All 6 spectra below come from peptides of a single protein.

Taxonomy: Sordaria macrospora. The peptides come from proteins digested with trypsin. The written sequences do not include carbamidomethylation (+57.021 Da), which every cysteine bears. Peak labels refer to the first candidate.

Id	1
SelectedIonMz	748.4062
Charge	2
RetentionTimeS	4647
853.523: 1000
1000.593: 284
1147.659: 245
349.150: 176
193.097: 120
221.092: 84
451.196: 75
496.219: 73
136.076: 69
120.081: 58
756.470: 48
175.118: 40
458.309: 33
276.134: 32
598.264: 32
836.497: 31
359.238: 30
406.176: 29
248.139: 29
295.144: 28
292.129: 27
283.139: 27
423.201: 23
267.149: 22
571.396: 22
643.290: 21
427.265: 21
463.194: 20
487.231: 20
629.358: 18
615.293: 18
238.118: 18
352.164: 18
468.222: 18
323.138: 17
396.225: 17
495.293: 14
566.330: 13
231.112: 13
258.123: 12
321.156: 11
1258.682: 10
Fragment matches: 175.118 is y1+ +R | 359.238 is y3+ +AL | 458.309 is y4+ +V | 571.396 is y5+ +I | 756.470 is y7+ +GQ | 853.523 is y8+ +P | 427.265 is y8++ | 1000.593 is y9+ +F | 1147.659 is y10+ +F | 221.092 is b2+ +GY | 349.150 is b3+ +Q | 496.219 is b4+ +F | 643.290 is b5+ +F | 836.497 is y8-NH3+ | 1258.682 is y11-NH3+ | 193.097 is a2+ | 321.156 is a3+ | 468.222 is a4+ | 615.293 is a5+ | 248.139 is internal-QF-CO | 267.149 is internal-FF-CO | 276.134 is internal-QF | 283.139 is internal-PGQ | 292.129 is internal-YQ | 295.144 is internal-FF | 396.225 is internal-PGQI | 423.201 is internal-QFF | 495.293 is internal-PGQIV | 566.330 is internal-PGQIVA | 120.081 is F immonium | 136.076 is Y immonium
First choice: GYQFFPGQIVALR [99%]

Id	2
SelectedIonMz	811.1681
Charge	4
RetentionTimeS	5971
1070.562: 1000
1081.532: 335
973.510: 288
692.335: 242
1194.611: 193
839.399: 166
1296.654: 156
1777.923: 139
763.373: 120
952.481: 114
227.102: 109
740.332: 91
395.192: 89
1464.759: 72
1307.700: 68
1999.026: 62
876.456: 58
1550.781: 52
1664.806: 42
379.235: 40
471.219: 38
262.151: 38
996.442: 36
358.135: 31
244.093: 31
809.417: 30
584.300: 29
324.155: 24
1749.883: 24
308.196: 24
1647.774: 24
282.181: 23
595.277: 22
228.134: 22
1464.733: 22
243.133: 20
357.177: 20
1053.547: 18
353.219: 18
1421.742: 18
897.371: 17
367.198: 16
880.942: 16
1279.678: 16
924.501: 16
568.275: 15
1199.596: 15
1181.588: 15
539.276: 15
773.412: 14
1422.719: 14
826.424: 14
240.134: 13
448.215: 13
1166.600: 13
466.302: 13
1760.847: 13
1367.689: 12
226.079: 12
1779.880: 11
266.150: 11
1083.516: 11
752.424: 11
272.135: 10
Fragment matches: 262.151 is y2+ +SR | 448.215 is y4+ +GE | 595.277 is y5+ +F | 692.335 is y6+ +P | 763.373 is y7+ +A | 876.456 is y8+ +I | 973.510 is y9+ +P | 1070.562 is y10+ +P | 1199.596 is y11+ +E | 1296.654 is y12+ +P | 1367.689 is y13+ +A | 1464.759 is y14+ +P | 272.135 is b2+ +DR | 740.332 is b7+ | 839.399 is b8+ +V | 952.481 is b9+ +I | 1081.532 is b10+ +E | 1194.611 is b11+ +I | 1307.700 is b12+ +L | 1421.742 is b13+ +N | 1550.781 is b14+ +E | 1777.923 is b16+ +NL | 1181.588 is y11-H2O+ | 880.942 is b16-NH3++ | 227.102 is internal-PE | 228.134 is internal-LN | 243.133 is internal-IE | 244.093 is internal-NE | 266.150 is internal-PAP | 282.181 is internal-LPA | 308.196 is internal-PPI | 324.155 is internal-PEP | 357.177 is internal-LNE | 358.135 is internal-NEN | 379.235 is internal-LPAP | 395.192 is internal-PAPE | 471.219 is internal-LNEN | 568.275 is internal-PNAGEV
First choice: DRPNAGEVIEILNENLPAPEPPIAPFGESR [99%]

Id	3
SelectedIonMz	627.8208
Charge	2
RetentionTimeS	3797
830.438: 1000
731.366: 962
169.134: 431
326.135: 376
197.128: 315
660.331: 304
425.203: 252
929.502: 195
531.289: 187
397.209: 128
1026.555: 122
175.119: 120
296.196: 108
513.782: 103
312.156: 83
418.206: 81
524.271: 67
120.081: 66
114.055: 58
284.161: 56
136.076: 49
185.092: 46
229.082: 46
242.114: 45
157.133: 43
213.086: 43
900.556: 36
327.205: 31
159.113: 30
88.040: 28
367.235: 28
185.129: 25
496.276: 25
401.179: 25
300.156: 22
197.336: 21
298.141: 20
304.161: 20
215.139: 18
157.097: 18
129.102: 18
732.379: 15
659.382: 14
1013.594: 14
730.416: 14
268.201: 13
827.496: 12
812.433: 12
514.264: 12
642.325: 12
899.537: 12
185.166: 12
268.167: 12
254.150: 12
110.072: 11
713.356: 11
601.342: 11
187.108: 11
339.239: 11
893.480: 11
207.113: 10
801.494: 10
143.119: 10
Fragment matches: 175.119 is y1+ +R | 304.161 is y2+ +E | 418.206 is y3+ +N | 531.289 is y4+ +L | 660.331 is y5+ +E | 731.366 is y6+ +A | 830.438 is y7+ +V | 929.502 is y8+ +V | 1026.555 is y9+ +P | 513.782 is y9++ | 114.055 is b1+ +(ac)-A | 229.082 is b2+ +D | 326.135 is b3+ +P | 425.203 is b4+ +V | 524.271 is b5+ +V | 401.179 is y3-NH3+ | 514.264 is y4-NH3+ | 642.325 is y5-H2O+ | 713.356 is y6-H2O+ | 812.433 is y7-H2O+ | 298.141 is a3+ | 397.209 is a4+ | 496.276 is a5+ | 169.134 is internal-PV-CO | 185.092 is internal-DP-CO | 197.128 is internal-PV | 213.086 is internal-DP | 296.196 is internal-PVV | 300.156 is internal-VAE | 312.156 is internal-DPV | 367.235 is internal-PVVA | 88.040 is D immonium
First choice: (ac)-ADPVVAELNER [99%]

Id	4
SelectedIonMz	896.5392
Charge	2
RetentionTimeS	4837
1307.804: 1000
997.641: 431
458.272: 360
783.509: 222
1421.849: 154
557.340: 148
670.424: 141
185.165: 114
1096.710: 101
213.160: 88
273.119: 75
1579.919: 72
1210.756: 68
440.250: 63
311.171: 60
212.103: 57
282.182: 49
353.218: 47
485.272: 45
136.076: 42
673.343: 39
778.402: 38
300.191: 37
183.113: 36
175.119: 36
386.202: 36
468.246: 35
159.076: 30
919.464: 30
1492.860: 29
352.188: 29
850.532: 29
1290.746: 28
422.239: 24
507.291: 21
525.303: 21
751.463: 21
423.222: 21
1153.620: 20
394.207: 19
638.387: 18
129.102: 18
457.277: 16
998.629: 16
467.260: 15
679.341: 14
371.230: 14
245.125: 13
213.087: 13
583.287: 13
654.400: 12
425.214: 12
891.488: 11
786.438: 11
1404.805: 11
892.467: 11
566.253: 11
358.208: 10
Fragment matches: 175.119 is y1+ +R | 458.272 is y4+ +PSV | 557.340 is y5+ +V | 670.424 is y6+ +L | 783.509 is y7+ +L | 997.641 is y9+ +TI | 1096.710 is y10+ +V | 1210.756 is y11+ +N | 1307.804 is y12+ +P | 654.400 is y12++ | 1421.849 is y13+ +N | 1579.919 is y15+ +SA | 213.160 is b2+ +LV | 300.191 is b3+ +S | 371.230 is b4+ +A | 485.272 is b5+ +N | 282.182 is b3-H2O+ | 353.218 is b4-H2O+ | 467.260 is b5-H2O+ | 468.246 is b5-NH3+ | 679.341 is b7-NH3+ | 185.165 is a2+ | 457.277 is a5+ | 159.076 is internal-SA | 212.103 is internal-NP | 273.119 is internal-SAN | 311.171 is internal-PNV | 425.214 is internal-NPNV | 525.303 is internal-PNVTI | 638.387 is internal-PNVTIL
First choice: LVSANPNVTILLVPSVR [99%]

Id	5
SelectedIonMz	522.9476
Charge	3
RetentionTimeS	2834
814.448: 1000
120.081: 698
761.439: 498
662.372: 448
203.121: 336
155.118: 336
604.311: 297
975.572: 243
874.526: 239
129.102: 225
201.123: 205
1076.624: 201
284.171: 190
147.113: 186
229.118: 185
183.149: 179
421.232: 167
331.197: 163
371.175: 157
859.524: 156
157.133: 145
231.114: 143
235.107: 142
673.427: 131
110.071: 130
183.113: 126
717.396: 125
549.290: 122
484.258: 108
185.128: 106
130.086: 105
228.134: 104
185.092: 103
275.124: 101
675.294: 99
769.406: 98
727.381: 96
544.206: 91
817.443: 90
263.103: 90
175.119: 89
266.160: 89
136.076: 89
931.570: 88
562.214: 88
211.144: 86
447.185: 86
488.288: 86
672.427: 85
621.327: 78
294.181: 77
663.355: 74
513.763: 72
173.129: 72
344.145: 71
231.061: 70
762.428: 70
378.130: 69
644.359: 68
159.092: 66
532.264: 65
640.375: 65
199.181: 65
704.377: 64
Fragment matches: 147.113 is y1+ +K | 284.171 is y2+ +H | 421.232 is y3+ +H | 549.290 is y4+ +Q | 662.372 is y5+ +L | 761.439 is y6+ +V | 874.526 is y7+ +L | 975.572 is y8+ +T | 488.288 is y8++ | 1076.624 is y9+ +T | 727.381 is y12++ +DDF | 229.118 is b2+ +ID | 344.145 is b3+ +D | 129.102 is y1-H2O+ | 130.086 is y1-NH3+ | 266.160 is y2-H2O+ | 532.264 is y4-NH3+ | 675.294 is b6-H2O+ | 201.123 is a2+ | 378.130 is internal-DDF | 110.071 is H immonium | 120.081 is F immonium
First choice: IDDFTTLVLQHHK [99%]

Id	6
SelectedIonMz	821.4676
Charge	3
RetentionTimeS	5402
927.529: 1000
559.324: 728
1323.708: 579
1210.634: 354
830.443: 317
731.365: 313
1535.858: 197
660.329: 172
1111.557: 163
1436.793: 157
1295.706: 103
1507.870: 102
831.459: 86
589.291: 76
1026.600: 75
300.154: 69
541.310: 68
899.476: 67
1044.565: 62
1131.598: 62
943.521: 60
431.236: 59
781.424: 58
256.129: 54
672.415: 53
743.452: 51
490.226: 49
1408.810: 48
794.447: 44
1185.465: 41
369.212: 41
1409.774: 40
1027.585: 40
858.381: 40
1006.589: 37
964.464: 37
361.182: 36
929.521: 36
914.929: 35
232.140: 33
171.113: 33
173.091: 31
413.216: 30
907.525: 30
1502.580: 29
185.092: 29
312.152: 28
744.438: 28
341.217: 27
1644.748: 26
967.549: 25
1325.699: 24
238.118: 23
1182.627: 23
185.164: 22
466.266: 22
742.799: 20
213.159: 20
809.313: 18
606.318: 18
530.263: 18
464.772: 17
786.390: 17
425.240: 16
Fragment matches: 559.324 is y5+ | 672.415 is y6+ +L | 743.452 is y7+ +A | 927.529 is y9+ +PS | 1026.600 is y10+ +V | 171.113 is b2+ +LG | 300.154 is b3+ +E | 530.263 is b5+ +MV | 899.476 is b8+ +NVR | 1111.557 is b10+ +PD | 1210.634 is b11+ +V | 1323.708 is b12+ +L | 1436.793 is b13+ +I | 1535.858 is b14+ +V | 1182.627 is a11+ | 1295.706 is a12+ | 1507.870 is a14+ | 185.092 is internal-PS | 185.164 is internal-VL-CO | 213.159 is internal-VL | 238.118 is internal-PSA-H2O | 256.129 is internal-PSA | 369.212 is internal-PSAL | 413.216 is internal-PPFA | 425.240 is internal-PDVL | 466.266 is internal-PSALP
First choice: LGEMVNVRPDVLIVPSALPPFAK [99%]

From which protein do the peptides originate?
DNA polymerase alpha subunit B (SMACR_03126, A0A8S8ZXY2).

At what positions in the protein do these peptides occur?
ADPVVAELNER (2-12), DRPNAGEVIEILNENLPAPEPPIAPFGESR (169-198), IDDFTTLVLQHHK (230-242), GYQFFPGQIVALR (302-314), LVSANPNVTILLVPSVR (452-468), LGEMVNVRPDVLIVPSALPPFAK (586-608).

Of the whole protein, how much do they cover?
Together they cover 107 out of 666 residues (16%).